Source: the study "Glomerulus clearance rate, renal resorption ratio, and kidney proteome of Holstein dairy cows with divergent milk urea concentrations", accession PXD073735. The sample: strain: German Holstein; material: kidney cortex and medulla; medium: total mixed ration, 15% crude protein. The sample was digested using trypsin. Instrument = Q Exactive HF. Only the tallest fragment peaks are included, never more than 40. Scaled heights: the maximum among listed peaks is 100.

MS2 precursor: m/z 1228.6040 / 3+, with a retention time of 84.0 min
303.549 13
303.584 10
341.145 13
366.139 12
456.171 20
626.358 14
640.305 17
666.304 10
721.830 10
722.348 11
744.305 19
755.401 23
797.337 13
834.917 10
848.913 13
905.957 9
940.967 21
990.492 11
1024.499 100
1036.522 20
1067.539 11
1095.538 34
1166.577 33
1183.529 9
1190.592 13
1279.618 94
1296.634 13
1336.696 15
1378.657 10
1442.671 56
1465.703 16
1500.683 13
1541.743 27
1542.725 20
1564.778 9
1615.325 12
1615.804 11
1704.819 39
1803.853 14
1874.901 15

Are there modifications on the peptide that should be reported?
Nope.

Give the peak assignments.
{"y8": 1067.539, "y10 +PD": 1279.618, "y10 2+": 640.305, "y11 +Y": 1442.671, "y11 2+": 721.830, "y12 +V": 1541.743, "y13 +Y": 1704.819, "y14 +V": 1803.853, "y15 +A": 1874.901, "b3 +DPQ": 341.145, "b4 +D": 456.171, "b6 +PI": 666.304, "b7 +M": 797.337, "b10 +KEE": 1183.529, "b11 +I": 1296.634, "b12 2+ +F": 722.348, "b13 +G": 1500.683, "b15 2+ +PV": 848.913, "b17 2+ +LA": 940.967, "b18 2+ +V": 990.492}

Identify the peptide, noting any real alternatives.
DPQDPIMKEEIFGPVLAVYVYPDEEYKETLR (fairly confident)

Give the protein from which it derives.
Delta-1-pyrroline-5-carboxylate dehydrogenase, mitochondrial (ALDH4A1, A7YWE4), residues 438 to 468.

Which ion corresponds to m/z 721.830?
m/z 721.830: y11 2+, the last 11 residues (YPDEEYKETLR), charge 2+.

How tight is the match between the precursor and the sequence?
Expected m/z 1228.6112; deviation -5.8 ppm.